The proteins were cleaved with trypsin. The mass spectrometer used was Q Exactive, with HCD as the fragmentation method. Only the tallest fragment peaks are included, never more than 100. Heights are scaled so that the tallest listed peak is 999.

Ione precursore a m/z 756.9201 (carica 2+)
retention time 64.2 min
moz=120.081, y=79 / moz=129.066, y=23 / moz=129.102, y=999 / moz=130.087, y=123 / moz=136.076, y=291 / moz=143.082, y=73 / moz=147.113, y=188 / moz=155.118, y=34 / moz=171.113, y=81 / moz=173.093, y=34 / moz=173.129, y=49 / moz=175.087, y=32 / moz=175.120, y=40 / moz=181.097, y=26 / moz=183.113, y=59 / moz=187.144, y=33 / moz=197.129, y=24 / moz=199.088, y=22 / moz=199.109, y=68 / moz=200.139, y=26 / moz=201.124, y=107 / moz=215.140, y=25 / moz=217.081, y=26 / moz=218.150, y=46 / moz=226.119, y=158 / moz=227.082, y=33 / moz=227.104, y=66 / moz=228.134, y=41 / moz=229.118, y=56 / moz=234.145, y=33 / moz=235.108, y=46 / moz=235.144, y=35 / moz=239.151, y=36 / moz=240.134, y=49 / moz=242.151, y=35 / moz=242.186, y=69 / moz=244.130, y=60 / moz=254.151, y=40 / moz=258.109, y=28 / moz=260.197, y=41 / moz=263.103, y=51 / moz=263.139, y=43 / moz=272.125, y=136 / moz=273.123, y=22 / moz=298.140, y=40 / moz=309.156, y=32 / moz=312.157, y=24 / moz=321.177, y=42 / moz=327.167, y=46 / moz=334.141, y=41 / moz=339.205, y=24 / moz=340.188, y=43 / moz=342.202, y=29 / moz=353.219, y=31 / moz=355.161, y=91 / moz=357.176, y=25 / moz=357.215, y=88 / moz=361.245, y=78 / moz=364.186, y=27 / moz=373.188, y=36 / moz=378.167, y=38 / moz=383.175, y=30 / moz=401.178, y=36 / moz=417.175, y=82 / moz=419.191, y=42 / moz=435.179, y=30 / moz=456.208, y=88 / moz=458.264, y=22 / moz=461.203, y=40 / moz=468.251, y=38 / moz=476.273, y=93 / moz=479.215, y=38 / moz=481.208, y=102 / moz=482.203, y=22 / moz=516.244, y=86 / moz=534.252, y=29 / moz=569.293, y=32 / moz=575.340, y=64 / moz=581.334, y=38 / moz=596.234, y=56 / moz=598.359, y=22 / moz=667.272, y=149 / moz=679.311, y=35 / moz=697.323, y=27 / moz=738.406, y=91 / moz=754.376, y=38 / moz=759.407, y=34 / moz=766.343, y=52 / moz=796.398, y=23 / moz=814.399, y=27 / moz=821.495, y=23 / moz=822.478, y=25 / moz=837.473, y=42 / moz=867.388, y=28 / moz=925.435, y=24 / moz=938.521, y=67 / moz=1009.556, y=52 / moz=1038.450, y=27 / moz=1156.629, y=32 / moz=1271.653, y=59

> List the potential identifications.
IKDFATVYVDTIK - 99%

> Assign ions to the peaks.
147.113 is y1, 260.197 is y2, 361.245 is y3, 476.273 is y4, 575.340 is y5, 738.406 is y6, 837.473 is y7, 938.521 is y8, 1009.556 is y9, 1156.629 is y10, 1271.653 is y11, 242.186 is b2, 357.215 is b3, 129.102 is y1-H2O, 130.087 is y1-NH3, 458.264 is y4-H2O, 339.205 is b3-H2O, 340.188 is b3-NH3, 334.141 is internal DFA, 364.186 is internal TVY, 378.167 is internal YVD, 479.215 is internal YVDT, 120.081 is F immonium, 136.076 is Y immonium
Probably mixed in: QKLLDLQVEYGNTVADC[Carbamidomethyl]SSK/3 at m/z 756.71, with 234.145 is y2, 321.177 is y3, 481.208 is y4, 596.234 is y5, 598.359 is b5, 667.272 is y6, 766.343 is y7, 867.388 is y8, 1038.450 is y10